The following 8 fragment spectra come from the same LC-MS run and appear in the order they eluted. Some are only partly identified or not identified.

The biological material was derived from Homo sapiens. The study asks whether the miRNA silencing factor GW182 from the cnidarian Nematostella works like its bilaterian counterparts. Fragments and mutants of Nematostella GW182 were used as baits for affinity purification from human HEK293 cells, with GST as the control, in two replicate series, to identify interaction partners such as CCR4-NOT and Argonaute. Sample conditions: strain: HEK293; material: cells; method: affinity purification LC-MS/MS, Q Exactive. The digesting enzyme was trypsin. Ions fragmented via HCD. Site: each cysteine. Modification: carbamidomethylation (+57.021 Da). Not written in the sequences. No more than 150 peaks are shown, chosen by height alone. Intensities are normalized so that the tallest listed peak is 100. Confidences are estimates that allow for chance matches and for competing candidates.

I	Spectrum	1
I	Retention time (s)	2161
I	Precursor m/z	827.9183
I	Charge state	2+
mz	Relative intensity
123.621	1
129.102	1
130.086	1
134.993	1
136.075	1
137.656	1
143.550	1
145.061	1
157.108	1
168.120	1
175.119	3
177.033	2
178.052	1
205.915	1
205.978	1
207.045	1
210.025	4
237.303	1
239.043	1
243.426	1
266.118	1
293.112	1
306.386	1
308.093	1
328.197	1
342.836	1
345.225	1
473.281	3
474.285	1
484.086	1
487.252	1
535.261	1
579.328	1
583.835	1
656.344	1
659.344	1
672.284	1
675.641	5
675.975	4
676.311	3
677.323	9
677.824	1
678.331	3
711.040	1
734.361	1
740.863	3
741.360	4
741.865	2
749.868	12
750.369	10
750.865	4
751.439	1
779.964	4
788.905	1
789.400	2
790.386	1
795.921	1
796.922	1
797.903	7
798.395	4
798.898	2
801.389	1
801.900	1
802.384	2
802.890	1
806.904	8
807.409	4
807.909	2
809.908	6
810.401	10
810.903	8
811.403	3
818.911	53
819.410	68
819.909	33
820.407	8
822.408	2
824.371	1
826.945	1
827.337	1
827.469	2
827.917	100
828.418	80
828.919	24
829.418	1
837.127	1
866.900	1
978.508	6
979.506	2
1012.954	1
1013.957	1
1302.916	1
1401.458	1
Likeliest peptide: RELYDRYGEQGLR
ID confidence: 0.90
Mods: none
Calculated monoisotopic mass: 1653.8223 Da
Bond coverage: 7 of 12
Species: Homo sapiens
Neutral mass: 1653.822 Da
Residues whose order the peaks leave open: E2-D5, G8-E9, G11-L12
Marked peaks: 827.917: precursor++ | 828.418: precursor++ isotope | 819.410: precursor-NH3++ | 818.911: precursor-H2O++ | 819.909: precursor-NH3++ isotope | 828.919: precursor++ 2nd isotope | 749.868: y12++ | 750.369: y12++ isotope | 677.323: b5 | 820.407: precursor-NH3++ 2nd isotope | 978.508: y8 | 741.360: b12++ isotope | 750.865: y12++ 2nd isotope | 473.281: y4 | 678.331: b5 isotope | 740.863: b12++ | 175.119: y1 | 979.506: y8 isotope | 822.408: y7 | 741.865: b12++ 2nd isotope | 829.418: precursor++ 3rd isotope | 157.108: y1-H2O | 345.225: y3 | 136.075: Imm-Y | 659.344: y6 | 474.285: y4 isotope | 328.197: y3-NH3

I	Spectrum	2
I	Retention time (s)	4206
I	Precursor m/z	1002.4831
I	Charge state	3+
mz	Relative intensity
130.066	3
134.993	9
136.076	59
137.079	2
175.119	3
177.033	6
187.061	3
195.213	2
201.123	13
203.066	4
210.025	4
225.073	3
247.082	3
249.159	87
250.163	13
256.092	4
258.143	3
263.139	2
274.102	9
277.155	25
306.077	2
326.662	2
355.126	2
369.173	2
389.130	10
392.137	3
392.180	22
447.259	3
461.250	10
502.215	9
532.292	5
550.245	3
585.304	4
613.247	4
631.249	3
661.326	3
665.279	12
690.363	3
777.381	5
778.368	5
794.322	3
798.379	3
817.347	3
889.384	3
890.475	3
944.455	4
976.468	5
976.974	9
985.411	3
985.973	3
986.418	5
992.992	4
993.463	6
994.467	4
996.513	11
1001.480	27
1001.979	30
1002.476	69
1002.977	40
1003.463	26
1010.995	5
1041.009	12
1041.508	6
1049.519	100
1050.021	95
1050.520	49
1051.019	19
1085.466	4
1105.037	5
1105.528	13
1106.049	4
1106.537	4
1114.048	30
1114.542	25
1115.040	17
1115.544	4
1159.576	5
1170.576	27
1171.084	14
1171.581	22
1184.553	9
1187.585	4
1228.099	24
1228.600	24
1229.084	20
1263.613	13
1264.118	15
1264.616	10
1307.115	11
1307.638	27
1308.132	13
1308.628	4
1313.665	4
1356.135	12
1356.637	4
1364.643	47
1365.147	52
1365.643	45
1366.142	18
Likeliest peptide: YIDSADLEPITSQEEPVRYHEAWQK selected as M+1
ID confidence: 0.90
Mods: none
Calculated monoisotopic mass: 3003.4250 Da
Bond coverage: 13 of 24
Species: Homo sapiens
Neutral mass: 3004.427 Da (M+1 peak)
Residues whose order the peaks leave open: Y1-I2, P9-I10, T11-E15, P16-Y19, W23-K25
Marked peaks: 1049.519: y17++ | 1050.021: y17++ isotope | 249.159: a2 | 136.076: Imm-Y | 1365.147: y23++ isotope | 1050.520: y17++ 2nd isotope | 1364.643: y23++ | 1365.643: y23++ 2nd isotope | 1114.048: y18++ | 1170.576: y19++ | 1114.542: y18++ isotope | 277.155: b2 | 1228.600: y20++ isotope | 1228.099: y20++ | 392.180: b3 | 1171.581: y19++ 2nd isotope | 1051.019: y17++ 3rd isotope | 1366.142: y23++ 3rd isotope | 1115.040: y18++ 2nd isotope | 1264.118: y21++ isotope | 1171.084: y19++ isotope | 1263.613: y21++ | 1105.528: y18-NH3++ | 250.163: a2 isotope | 1041.009: y17-NH3++ | 665.279: b6 | 1356.135: y23-NH3++ | 1307.115: y22++ | 389.130: int(DSAD) | 1264.616: y21++ 2nd isotope | 461.250: y3 | 274.102: int(DSA) | 1041.508: y17-NH3++ isotope | 778.368: b7 | 777.381: y12-H2O++ | 532.292: y4 | 1105.037: y18-H2O++ | 1115.544: y18++ 3rd isotope | 203.066: int(DS) | 1313.665: y10 | 944.455: y15++ | 256.092: int(DSA-H2O) | 1356.637: y23-NH3++ isotope | 258.143: y2-NH3 | 661.326: y5 | 550.245: b5 | 798.379: y6 | 889.384: b8-H2O | 137.079: Imm-Y isotope

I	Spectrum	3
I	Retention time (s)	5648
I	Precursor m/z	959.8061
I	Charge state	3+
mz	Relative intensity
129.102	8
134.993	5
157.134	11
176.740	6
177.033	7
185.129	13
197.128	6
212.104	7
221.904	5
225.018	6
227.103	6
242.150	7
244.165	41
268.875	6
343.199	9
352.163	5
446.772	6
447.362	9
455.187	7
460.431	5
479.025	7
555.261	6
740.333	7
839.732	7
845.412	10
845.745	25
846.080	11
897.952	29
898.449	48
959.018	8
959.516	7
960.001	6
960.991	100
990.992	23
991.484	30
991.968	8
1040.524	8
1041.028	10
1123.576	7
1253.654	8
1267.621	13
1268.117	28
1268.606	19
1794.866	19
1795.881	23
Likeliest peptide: ALGTPNNEVWPEVESLQDYKNTFPK selected as M+1
ID confidence: 0.60
Other contenders: ALGTPN(+0.98)NEVWPEVESLQDYKNTFPK, probability 0.15; ALGTPNN(+0.98)EVWPEVESLQDYKNTFPK, probability 0.15
Species: Homo sapiens
Neutral mass: 2876.396 Da (M+1 peak)
Marked peaks under the best match: 898.449: y15++ isotope | 244.165: y2 | 897.952: y15++ | 1268.117: y21++ isotope | 990.992: y16++ | 185.129: b2 | 1267.621: y21++ | 157.134: a2 | 1041.028: y17++ isotope | 343.199: b4 | 129.102: y1-H2O | 1040.524: y17++ | 1253.654: y10 | 212.104: int(PN) | 242.150: b3 | 740.333: int(PNNEVW) | 455.187: int(PNNE) | 227.103: int(PE)

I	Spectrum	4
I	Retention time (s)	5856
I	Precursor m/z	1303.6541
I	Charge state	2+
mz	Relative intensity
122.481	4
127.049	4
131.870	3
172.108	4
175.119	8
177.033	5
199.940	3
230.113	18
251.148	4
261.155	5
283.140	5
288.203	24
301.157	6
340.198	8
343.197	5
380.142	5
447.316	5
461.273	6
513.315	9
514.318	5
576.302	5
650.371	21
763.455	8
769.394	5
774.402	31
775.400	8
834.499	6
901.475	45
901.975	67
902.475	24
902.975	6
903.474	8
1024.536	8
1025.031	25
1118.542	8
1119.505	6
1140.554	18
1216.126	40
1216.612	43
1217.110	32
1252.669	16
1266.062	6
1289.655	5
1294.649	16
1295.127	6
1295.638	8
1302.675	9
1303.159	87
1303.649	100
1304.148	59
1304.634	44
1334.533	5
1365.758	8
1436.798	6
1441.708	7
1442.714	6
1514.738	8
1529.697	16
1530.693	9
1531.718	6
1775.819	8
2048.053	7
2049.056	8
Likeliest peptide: SSPGQTPEEGAQALAEFAALHGPALR selected as M+1
ID confidence: 0.90
Mods: none
Calculated monoisotopic mass: 2604.2932 Da
Bond coverage: 11 of 25
Species: Homo sapiens
Neutral mass: 2605.294 Da (M+1 peak)
Residues whose order the peaks leave open: P3-T6, P7-Q12, A15-A18, G22-A24
Marked peaks: 1303.159: precursor++ | 1216.126: y24++ | 1025.031: y20++ isotope | 288.203: y2 | 650.371: y6 | 1252.669: y12 | 1294.649: precursor-NH3++ | 513.315: y5 | 1365.758: y13 | 1024.536: y20++ | 763.455: y7 | 2049.056: y20 isotope | 175.119: y1 | 2048.053: y20 | 1436.798: y14 | 834.499: y8 | 514.318: y5 isotope | 283.140: int(PGQ)

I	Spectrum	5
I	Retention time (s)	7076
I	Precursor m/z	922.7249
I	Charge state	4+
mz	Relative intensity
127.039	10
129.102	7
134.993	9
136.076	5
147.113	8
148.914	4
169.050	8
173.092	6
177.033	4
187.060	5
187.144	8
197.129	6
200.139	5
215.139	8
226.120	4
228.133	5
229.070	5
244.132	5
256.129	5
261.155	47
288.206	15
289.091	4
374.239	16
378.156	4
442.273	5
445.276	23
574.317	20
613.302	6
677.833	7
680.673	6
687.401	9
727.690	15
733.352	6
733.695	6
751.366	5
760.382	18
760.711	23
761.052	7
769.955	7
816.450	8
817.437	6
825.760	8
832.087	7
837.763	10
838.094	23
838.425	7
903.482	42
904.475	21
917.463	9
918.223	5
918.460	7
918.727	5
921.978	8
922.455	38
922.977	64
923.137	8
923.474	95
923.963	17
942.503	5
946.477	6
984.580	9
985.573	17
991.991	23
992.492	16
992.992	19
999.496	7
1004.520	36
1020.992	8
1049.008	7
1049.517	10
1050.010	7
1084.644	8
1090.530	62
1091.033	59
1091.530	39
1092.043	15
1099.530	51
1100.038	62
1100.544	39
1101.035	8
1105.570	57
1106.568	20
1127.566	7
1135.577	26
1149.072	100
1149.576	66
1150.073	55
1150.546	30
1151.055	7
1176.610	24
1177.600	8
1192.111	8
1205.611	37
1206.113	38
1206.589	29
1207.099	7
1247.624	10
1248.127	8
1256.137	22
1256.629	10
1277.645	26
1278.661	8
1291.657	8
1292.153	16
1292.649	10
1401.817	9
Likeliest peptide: RLDQVEQELNELRETEGGTVLTATTSELEAINK selected as M+1
ID confidence: 0.90
Mods: none
Calculated monoisotopic mass: 3685.8646 Da
Bond coverage: 19 of 32
Species: Homo sapiens
Neutral mass: 3686.870 Da (M+1 peak)
Residues whose order the peaks leave open: R1-E11, L12-T15
Marked peaks: 1149.072: b20++ | 1149.576: b20++ isotope | 1090.530: b19-H2O++ | 1100.038: b19++ isotope | 1091.033: b19-H2O++ isotope | 1105.570: y10 | 1150.073: b20++ 2nd isotope | 1099.530: b19++ | 261.155: y2 | 903.482: y8 | 1091.530: b19-H2O++ 2nd isotope | 1100.544: b19++ 2nd isotope | 1206.113: b21++ isotope | 1205.611: b21++ | 1004.520: y9 | 1277.645: y12 | 1176.610: y11 | 991.991: b16++ | 445.276: y4 | 838.094: b22+++ isotope | 1256.137: b22++ | 574.317: y5 | 1106.568: y10 isotope | 992.992: b16++ 2nd isotope | 992.492: b16++ isotope | 1292.153: b23++ isotope | 374.239: y3 | 1049.517: b18++ isotope | 837.763: b22+++ | 1256.629: b22++ isotope | 1247.624: b22-NH3++ | 1292.649: b23++ 2nd isotope | 917.463: y18++ | 687.401: y6 | 147.113: y1 | 215.139: int(LT) | 816.450: y7 | 1291.657: b23++ | 1248.127: b22-NH3++ isotope | 187.144: int(LT-CO) | 677.833: b11++ | 838.425: b22+++ 2nd isotope | 129.102: y1-H2O | 1049.008: b18++ | 1050.010: b18++ 2nd isotope | 733.352: b19+++ | 197.129: int(LT-H2O) | 173.092: int(TA) | 680.673: b17+++ | 228.133: int(QV) | 200.139: int(QV-CO) | 918.223: precursor-NH3++++ | 244.132: y2-NH3

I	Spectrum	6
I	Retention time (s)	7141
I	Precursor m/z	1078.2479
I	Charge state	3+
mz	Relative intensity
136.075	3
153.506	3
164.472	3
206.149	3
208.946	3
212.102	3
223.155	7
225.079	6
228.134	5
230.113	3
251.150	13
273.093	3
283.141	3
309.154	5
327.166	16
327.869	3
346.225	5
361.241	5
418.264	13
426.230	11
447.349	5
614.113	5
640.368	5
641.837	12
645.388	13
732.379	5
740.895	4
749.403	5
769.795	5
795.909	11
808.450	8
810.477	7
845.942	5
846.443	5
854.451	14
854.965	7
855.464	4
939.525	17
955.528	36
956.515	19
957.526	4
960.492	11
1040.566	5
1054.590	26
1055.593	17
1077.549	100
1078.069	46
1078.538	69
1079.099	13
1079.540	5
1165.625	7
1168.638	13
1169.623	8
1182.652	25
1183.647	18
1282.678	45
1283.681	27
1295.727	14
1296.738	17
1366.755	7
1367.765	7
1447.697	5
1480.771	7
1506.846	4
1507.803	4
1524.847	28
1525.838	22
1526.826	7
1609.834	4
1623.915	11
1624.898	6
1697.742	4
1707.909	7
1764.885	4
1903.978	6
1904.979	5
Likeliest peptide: RLLEQGLETQNPTQVGTALQVFYNLGTLK selected as M+1
ID confidence: 0.90
Mods: none
Calculated monoisotopic mass: 3230.7299 Da
Bond coverage: 19 of 28
Species: Homo sapiens
Neutral mass: 3231.722 Da (M+1 peak)
Residues whose order the peaks leave open: R1-Q5, G6-L7, P12-T13, N24-L25, T27-K29
Marked peaks: 1282.678: b11 | 955.528: y8 | 1524.847: y14 | 1283.681: b11 isotope | 1054.590: y9 | 1182.652: y10 | 1525.838: y14 isotope | 1183.647: y10 isotope | 939.525: b8 | 1296.738: y11 isotope | 1055.593: y9 isotope | 327.166: int(PTQ) | 854.451: b15++ | 1295.727: y11 | 1168.638: b10 | 645.388: y6 | 418.264: y4 | 641.837: b11++ | 1623.915: y15 | 960.492: b18-NH3++ | 795.909: b14-H2O++ | 426.230: int(PTQV) | 808.450: y7 | 1367.765: y12 isotope | 1366.755: y12 | 1480.771: b13 | 1707.909: b15 | 810.477: b7 | 1165.625: y10-NH3 | 1040.566: b9 | 228.134: int(QV) | 309.154: int(PTQ-H2O) | 846.443: b15-NH3++ isotope | 640.368: b5 | 845.942: b15-NH3++ | 732.379: b13-NH3++ | 361.241: y3 | 1764.885: b16 | 1506.846: y14-H2O | 1507.803: y14-NH3 | 740.895: b13++ | 230.113: int(TQ) | 212.102: int(NP) | 136.075: Imm-Y

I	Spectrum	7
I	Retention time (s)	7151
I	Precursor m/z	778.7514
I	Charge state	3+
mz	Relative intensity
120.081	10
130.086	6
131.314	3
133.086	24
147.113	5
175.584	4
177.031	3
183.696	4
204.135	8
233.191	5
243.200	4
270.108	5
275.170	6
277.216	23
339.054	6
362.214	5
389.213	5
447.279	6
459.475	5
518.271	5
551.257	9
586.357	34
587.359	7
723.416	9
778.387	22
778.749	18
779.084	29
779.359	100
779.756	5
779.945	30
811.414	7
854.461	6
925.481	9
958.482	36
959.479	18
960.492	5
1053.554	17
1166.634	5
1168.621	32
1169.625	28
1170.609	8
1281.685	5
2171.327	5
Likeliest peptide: (-17.03)-QMLGERLFPLIQAMHPTLAGK
ID confidence: 0.99
Mods: cyclisation to pyroglutamate on the N-terminus
Calculated monoisotopic mass: 2333.2388 Da
Bond coverage: 10 of 20
Neutral mass: 2333.232 Da
Residues whose order the peaks leave open: Q1-L7, P9-L10, Q12-A13, P16-L18
Marked peaks: 958.482: b8 | 586.357: y6 | 1168.621: b10 | 779.084: precursor+++ isotope | 1169.625: b10 isotope | 778.749: precursor+++ | 959.479: b8 isotope | 1053.554: y10 | 120.081: Imm-F | 723.416: y7 | 204.135: y2 | 811.414: b7 | 587.359: y6 isotope | 130.086: y1-NH3 | 854.461: y8 | 275.170: y3 | 1166.634: y11 | 147.113: y1 | 518.271: y10-H2O++ | 362.214: y7++

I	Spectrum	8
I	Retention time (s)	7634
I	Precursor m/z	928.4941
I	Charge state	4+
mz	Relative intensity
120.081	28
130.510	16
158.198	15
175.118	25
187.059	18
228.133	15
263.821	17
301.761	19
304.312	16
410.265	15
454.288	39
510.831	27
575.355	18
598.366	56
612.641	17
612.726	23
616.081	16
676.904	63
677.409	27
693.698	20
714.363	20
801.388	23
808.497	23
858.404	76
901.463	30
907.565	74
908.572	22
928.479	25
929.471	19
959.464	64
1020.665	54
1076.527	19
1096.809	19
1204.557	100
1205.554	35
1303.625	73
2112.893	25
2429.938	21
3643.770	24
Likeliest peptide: RIQSIPLVIGQFLEAVDQNTAIVGSTTGSNYYVR selected as M+1
ID confidence: 0.90
Mods: none
Calculated monoisotopic mass: 3708.9475 Da
Bond coverage: 11 of 33
Species: Homo sapiens
Neutral mass: 3709.947 Da (M+1 peak)
Residues whose order the peaks leave open: R1-I5, P6-L7, G10-F12, L13-I22, G24-T26, S29-V33
Marked peaks: 1204.557: y11 | 858.404: y7 | 907.565: b8 | 1303.625: y12 | 959.464: y8 | 676.904: b12++ | 598.366: b5 | 454.288: b8++ | 1205.554: y11 isotope | 120.081: Imm-F | 510.831: b9++ | 677.409: b12++ isotope | 175.118: y1 | 808.497: b7 | 801.388: y6 | 908.572: b8 isotope